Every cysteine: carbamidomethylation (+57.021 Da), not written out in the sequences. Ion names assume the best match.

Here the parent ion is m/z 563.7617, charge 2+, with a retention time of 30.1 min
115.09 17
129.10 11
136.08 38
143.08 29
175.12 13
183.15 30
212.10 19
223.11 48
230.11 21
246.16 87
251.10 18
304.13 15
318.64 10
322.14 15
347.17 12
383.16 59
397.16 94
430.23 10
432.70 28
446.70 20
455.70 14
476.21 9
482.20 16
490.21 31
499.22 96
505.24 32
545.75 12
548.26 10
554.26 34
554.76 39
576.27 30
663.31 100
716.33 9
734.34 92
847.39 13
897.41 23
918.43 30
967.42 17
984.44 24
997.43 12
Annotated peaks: 175.12 is y(1) +R, 246.16 is y(2) +A, 505.24 is y(5) +GSD, 576.27 is y(6) +A, 663.31 is y(7) +S, 734.34 is y(8) +A, 897.41 is y(9) +Y, 984.44 is y(10) +S, 143.08 is b(2) +AA, 230.11 is b(3) +S, 716.33 is y(8)-18, 967.42 is y(10)-17, 212.10 is b(3)-18, 115.09 is a(2), 554.76 is precursor-18(2+), 223.11 is SY-28 internal, 251.10 is SY internal, 304.13 is ASY-18 internal, 322.14 is ASY internal, 136.08 is Y immonium
Candidate: AASYASAGSDAR
Confidence in the match: secure
Calculated monoisotopic mass: 1125.5051 Da
Intensity explained: 55%
Bonds covered: 8 of 11
Neutral mass: 1125.509 Da
Stretches of unproven order: G8-D10

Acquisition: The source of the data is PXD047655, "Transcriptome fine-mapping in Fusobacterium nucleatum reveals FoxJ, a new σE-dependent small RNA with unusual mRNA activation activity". The sample is from Fusobacterium nucleatum subsp. nucleatum ATCC 23726. Sample details: strain: ATCC 23726; material: cells; genome: NZ_CP028109.1. Proteins were cut into peptides with trypsin. Acquisition details: instrument Orbitrap Fusion, fragmentation HCD.